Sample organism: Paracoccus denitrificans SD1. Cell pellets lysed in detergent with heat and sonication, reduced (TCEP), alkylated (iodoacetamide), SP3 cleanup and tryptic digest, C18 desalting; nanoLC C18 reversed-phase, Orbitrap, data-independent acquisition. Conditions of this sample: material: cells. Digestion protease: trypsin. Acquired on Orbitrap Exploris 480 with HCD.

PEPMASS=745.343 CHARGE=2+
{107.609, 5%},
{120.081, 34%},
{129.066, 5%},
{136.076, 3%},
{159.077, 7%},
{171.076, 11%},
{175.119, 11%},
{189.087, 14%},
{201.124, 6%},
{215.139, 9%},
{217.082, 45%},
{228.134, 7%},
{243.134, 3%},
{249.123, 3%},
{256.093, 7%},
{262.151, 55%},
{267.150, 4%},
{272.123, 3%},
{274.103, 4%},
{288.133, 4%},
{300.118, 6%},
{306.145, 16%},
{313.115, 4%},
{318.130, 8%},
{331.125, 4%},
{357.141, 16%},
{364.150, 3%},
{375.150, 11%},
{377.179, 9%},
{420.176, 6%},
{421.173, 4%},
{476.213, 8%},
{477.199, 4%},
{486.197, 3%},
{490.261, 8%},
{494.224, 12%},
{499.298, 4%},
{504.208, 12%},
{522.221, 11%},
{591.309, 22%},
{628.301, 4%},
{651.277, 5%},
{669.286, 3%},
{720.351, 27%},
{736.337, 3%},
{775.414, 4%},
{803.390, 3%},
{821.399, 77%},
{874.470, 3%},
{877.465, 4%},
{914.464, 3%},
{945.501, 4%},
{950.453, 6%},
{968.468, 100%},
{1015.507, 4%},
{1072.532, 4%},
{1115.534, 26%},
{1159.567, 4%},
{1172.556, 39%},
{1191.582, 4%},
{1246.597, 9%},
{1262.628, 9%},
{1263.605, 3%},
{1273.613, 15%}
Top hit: TDTGFFTETLDSR (99%)
Modifications: none
Elemental formula: C64H96N16O25
Calculated mass: 1488.6733 Da
Share of listed intensity explained: 82%
Cleavages seen: 11 of 12
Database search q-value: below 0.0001
Residues the ladder does not order: T1-D2
What each peak is:
{107.609, 5%} unassigned,
{120.081, 34%} imm. F,
{129.066, 5%} unassigned,
{136.076, 3%} unassigned,
{159.077, 7%} internal TG,
{171.076, 11%} unassigned,
{175.119, 11%} y1,
{189.087, 14%} a2,
{201.124, 6%} unassigned,
{215.139, 9%} internal TL,
{217.082, 45%} b2,
{228.134, 7%} unassigned,
{243.134, 3%} unassigned,
{249.123, 3%} internal FT,
{256.093, 7%} internal DTG-H2O,
{262.151, 55%} y2,
{267.150, 4%} unassigned,
{272.123, 3%} unassigned,
{274.103, 4%} internal DTG,
{288.133, 4%} internal TGF-H2O,
{300.118, 6%} b3-H2O,
{306.145, 16%} internal TGF,
{313.115, 4%} unassigned,
{318.130, 8%} b3,
{331.125, 4%} unassigned,
{357.141, 16%} b4-H2O,
{364.150, 3%} unassigned,
{375.150, 11%} b4,
{377.179, 9%} y3,
{420.176, 6%} unassigned,
{421.173, 4%} internal DTGF,
{476.213, 8%} unassigned,
{477.199, 4%} unassigned,
{486.197, 3%} unassigned,
{490.261, 8%} y4,
{494.224, 12%} a5,
{499.298, 4%} unassigned,
{504.208, 12%} b5-H2O,
{522.221, 11%} b5,
{591.309, 22%} y5,
{628.301, 4%} y11-H2O²⁺,
{651.277, 5%} b6-H2O,
{669.286, 3%} b6,
{720.351, 27%} y6,
{736.337, 3%} precursor-H2O²⁺,
{775.414, 4%} unassigned,
{803.390, 3%} y7-H2O,
{821.399, 77%} y7,
{874.470, 3%} unassigned,
{877.465, 4%} unassigned,
{914.464, 3%} unassigned,
{945.501, 4%} unassigned,
{950.453, 6%} y8-H2O,
{968.468, 100%} y8,
{1015.507, 4%} unassigned,
{1072.532, 4%} unassigned,
{1115.534, 26%} y9,
{1159.567, 4%} unassigned,
{1172.556, 39%} y10,
{1191.582, 4%} unassigned,
{1246.597, 9%} unassigned,
{1262.628, 9%} unassigned,
{1263.605, 3%} unassigned,
{1273.613, 15%} y11